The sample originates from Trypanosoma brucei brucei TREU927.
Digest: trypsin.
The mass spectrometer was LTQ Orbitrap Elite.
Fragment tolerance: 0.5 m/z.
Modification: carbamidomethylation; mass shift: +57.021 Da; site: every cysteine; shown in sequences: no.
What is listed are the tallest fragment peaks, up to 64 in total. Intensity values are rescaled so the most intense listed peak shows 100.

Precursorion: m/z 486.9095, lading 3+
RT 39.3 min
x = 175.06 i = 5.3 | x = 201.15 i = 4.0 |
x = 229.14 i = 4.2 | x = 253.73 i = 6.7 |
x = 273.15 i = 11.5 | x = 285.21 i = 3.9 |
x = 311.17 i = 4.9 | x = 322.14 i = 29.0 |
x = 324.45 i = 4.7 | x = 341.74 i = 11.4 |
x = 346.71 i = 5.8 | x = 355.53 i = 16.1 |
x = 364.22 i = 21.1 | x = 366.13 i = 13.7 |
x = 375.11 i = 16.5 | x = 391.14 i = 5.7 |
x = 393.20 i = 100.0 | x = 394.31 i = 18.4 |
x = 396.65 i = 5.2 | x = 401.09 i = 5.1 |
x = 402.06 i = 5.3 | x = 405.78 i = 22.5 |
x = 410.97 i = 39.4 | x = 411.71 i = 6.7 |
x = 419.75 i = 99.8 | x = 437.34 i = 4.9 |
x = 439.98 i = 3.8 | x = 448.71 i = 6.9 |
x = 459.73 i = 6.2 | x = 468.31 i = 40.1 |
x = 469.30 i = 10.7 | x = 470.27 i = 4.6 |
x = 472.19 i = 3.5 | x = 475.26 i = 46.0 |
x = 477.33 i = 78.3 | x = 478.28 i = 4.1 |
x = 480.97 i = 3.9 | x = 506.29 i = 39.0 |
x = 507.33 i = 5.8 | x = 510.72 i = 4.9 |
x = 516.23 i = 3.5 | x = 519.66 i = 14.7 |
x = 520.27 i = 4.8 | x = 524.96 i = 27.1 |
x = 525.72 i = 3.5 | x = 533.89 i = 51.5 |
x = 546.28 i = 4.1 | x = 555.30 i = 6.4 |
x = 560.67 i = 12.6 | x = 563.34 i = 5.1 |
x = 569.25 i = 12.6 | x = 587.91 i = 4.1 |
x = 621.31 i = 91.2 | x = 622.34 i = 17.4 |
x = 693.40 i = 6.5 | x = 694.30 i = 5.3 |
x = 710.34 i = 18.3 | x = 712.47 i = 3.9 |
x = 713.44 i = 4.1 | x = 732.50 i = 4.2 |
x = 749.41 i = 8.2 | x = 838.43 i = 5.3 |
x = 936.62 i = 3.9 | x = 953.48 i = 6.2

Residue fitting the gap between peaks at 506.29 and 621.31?
Subtraction gives 115.02, which matches the residue mass of aspartate (D) (115.03).

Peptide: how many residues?
Number of residues: 11.

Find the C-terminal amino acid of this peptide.
Arginine, symbol R.

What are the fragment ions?
- y1, 175.06
- y2, 322.14
- y3, 393.20
- y4, 506.29
- y5, 621.31
- y5^2, 311.17
- y6, 749.41
- y7^2, 448.71
- y9^2, 587.91
- b2, 285.21
- b4, 563.34
- b5, 710.34
- b5^2, 355.53
- b6, 838.43
- b6^2, 419.75
- b7, 953.48
- b7^2, 477.33
- b8^2, 533.89
- b9^2, 569.25
- y6-H2O^2, 366.13
- b4-NH3, 546.28
- b7-H2O^2, 468.31
- b8-H2O^2, 524.96
- y6^2 or y3-H2O, 375.11
- y3+i, 394.31
- y4+i, 507.33
- y5+i, 622.34

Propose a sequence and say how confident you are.
QRYDFQDLAFR (0.99)

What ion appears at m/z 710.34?
The identity of the m/z 710.34 peak is b5: the first 5 residues (QRYDF), charge 1+.

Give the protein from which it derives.
Uncharacterized protein (Tb10.26.0600, Q389K5), residues 104 to 114.

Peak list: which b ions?
b2, b4, b5, b6, b7, b8 and b9.

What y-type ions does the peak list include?
y1, y2, y3, y4, y5, y6, y7 and y9.